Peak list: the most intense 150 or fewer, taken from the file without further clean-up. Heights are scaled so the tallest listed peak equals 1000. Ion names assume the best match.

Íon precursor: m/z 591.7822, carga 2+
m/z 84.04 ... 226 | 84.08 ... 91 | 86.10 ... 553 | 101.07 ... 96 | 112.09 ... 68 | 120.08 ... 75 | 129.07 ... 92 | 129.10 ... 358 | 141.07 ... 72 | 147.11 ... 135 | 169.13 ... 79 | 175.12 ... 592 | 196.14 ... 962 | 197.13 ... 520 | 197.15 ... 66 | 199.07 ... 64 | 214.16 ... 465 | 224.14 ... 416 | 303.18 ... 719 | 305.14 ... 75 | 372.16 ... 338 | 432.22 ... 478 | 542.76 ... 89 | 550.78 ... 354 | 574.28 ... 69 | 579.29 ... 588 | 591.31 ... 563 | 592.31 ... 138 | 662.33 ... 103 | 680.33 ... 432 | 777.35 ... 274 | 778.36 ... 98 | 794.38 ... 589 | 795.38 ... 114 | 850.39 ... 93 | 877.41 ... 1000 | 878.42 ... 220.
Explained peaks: 175.12 y1+, 303.18 y3+, 432.22 y4+, 579.29 y5+, 680.33 y6+, 794.38 y7+, 662.33 y6-H2O+, 777.35 y7-NH3+, 877.41 y8-CH4SO+, 224.14 b2-H2O+, 372.16 b3-NH3+, 101.07 a1+, 214.16 a2+, 129.07 int. GA, 84.04 immonium E-H2O, 86.10 immonium L/I, 112.09 immonium R-NH3, 120.08 immonium F, 778.36 y7-NH3+ 13C, 795.38 y7+ 13C, 878.42 y8-CH4SO+ 13C
Best hit: QLM[Oxidation]NTFEGAR 99%
Matched intensity: 67%; Backbone bonds with an ion: 6 of 9; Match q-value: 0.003

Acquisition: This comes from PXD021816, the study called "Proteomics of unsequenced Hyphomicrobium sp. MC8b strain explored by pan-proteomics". This one is from Hyphomicrobium sp. MC8b. The sample: strain: MC8b; material: cells; medium: mineral minimal medium; time: exponential phase; genome: PRJEB40967. Digest: trypsin. Spectra were acquired on Q Exactive HF.